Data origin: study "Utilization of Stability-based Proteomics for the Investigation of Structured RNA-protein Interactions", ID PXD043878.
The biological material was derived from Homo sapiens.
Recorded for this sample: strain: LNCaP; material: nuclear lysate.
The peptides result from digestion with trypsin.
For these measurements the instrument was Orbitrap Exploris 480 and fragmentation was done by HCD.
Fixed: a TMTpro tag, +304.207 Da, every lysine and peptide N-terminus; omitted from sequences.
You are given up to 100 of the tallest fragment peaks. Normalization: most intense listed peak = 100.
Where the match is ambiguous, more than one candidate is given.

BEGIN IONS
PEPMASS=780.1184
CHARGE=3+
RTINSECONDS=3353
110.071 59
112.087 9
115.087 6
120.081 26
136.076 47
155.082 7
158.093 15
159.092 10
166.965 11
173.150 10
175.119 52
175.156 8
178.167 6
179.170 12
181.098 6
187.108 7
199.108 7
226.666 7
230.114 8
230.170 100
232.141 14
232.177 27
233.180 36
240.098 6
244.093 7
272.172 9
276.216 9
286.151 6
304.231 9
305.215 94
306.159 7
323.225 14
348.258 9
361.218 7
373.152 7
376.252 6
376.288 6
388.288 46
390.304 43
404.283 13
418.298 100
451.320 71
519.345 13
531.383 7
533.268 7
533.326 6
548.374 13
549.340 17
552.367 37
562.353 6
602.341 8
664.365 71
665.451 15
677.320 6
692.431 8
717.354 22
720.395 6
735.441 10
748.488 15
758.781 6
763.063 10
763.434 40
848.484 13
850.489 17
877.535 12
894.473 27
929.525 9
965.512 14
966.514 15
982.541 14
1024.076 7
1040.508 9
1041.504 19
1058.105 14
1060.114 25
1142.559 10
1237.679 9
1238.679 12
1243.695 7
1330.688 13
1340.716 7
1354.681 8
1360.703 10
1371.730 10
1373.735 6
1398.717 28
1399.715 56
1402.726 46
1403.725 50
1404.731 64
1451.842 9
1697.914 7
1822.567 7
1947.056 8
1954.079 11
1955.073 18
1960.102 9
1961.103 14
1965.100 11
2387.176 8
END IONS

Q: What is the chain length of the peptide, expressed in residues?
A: Number of residues: 12.

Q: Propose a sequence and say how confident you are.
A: LMDVMAKEM[+15.9949]LTK (near certain)

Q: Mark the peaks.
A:
  451.320 y1
  552.367 y2
  665.451 y3
  418.298 b1
  549.340 b2
  664.365 b3
  763.434 b4
  894.473 b5
  965.512 b6
  748.488 y4-CH4SO
  877.535 y5-CH4SO
  390.304 a1
  735.441 a4
  758.781 parent-CH4SO³⁺
  305.215 cleaved tag
  966.514 b6 M+1

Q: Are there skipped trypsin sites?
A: 1 altogether: after K7.

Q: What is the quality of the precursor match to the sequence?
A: The error is +1.8 ppm, given a calculated m/z of 780.1170.